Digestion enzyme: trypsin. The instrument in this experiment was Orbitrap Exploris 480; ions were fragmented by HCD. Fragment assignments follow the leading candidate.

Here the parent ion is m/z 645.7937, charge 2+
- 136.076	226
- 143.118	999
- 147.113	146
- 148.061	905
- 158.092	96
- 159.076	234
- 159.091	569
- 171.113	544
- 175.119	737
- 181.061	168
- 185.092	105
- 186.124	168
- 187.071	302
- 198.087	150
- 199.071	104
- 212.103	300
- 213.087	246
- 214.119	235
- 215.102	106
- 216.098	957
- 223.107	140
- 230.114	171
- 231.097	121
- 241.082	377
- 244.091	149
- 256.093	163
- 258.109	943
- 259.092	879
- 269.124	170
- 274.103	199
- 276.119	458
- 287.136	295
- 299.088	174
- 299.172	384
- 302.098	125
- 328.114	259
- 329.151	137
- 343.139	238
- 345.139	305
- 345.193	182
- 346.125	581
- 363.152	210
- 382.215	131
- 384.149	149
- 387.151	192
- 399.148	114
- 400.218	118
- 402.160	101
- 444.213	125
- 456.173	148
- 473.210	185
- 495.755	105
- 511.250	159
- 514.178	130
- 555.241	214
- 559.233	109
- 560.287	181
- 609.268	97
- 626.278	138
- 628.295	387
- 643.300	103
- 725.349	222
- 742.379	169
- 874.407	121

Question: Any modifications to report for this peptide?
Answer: No, none to report.

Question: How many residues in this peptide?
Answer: Its length is 12 residues.

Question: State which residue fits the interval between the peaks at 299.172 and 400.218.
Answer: The peaks are 101.046 apart, matching threonine (T) with residue mass 101.048.

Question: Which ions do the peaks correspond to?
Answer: y1+ (148.061), y2+ (276.119), y3+ (363.152), b2+ (171.113), b3+ (299.172), b4+ (400.218), b6+ (643.300), b7+ (742.379), y2-H2O+ (258.109), y2-NH3+ (259.092), y3-H2O+ (345.139), y3-NH3+ (346.125), b5-H2O+ (511.250), b6-NH3+ (626.278), b7-NH3+ (725.349), a2+ (143.118), AS internal (159.076), NV-CO internal (186.124), DA internal (187.071), SQ-H2O internal (198.087), QT-H2O internal (212.103), TE-H2O internal (213.087), NV internal (214.119), VD internal (215.102), SQ internal (216.098), QT internal (230.114), TE internal (231.097), EN internal (244.091), DAS-H2O internal (256.093), ASQ-H2O internal (269.124), DAS internal (274.103), ASQ internal (287.136), DASQ internal (402.160), TENV internal (444.213)

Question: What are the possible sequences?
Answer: {"GLQTENVDASQE": 0.99}

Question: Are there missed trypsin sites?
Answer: No missed cleavages.

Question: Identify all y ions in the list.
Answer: y1, y2 and y3.

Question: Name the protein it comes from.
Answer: Large ribosomal subunit protein eL31 (RpL31, Q5UAQ7), residues 113 to 124.

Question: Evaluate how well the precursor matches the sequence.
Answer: Calc. m/z 645.7940, error -0.5 ppm.